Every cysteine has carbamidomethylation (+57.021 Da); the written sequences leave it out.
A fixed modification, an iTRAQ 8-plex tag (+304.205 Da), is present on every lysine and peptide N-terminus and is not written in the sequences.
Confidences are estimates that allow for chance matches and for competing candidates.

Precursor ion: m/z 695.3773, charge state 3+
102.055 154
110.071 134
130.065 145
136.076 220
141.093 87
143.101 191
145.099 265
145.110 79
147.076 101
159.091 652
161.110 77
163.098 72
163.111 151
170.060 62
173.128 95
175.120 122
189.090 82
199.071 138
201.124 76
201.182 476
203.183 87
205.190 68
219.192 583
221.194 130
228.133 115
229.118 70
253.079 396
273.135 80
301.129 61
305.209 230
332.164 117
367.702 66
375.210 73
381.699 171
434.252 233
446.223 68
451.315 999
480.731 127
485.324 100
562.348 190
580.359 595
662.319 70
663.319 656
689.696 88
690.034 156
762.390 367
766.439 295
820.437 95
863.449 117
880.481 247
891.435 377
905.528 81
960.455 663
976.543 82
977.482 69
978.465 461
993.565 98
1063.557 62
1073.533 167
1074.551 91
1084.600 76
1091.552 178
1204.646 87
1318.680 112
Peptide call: ENDVESILNWEK (almost certain)
PTMs: only the fixed ones
Elemental formula: C78[13C]14H146N22[15N]2O30
Precursor mass error: +2.6 ppm
Taxon: Penaeus vannamei
Neutral mass: 2083.110 Da
Fragment assignments: 451.315 -> y1, 580.359 -> y2, 766.439 -> y3, 880.481 -> y4, 993.565 -> y5, 434.252 -> b1, 663.319 -> b3, 762.390 -> b4, 891.435 -> b5, 978.465 -> b6, 1091.552 -> b7, 1204.646 -> b8, 1318.680 -> b9, 562.348 -> y2-H2O, 375.210 -> y3-NH3++, 863.449 -> y4-NH3, 976.543 -> y5-NH3, 960.455 -> b6-H2O, 1073.533 -> b7-H2O, 1063.557 -> a7, 689.696 -> precursor-NH3+++, 173.128 -> SI-CO internal, 201.124 -> SI internal, 228.133 -> LN internal, 229.118 -> VE internal, 273.135 -> NW-CO internal, 301.129 -> NW internal, 102.055 -> imm E, 159.091 -> imm W, 690.034 -> precursor-NH3+++ 13C

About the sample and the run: organism=Penaeus vannamei. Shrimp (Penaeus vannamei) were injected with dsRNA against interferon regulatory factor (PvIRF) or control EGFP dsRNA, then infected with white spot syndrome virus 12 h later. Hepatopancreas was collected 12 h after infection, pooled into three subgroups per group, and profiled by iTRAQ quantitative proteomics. The sample: material: hepatopancreas; treatment: white spot syndrome virus infection; time: 12 h post infection. Digestion enzyme: trypsin. The peptides were measured on Q Exactive HF.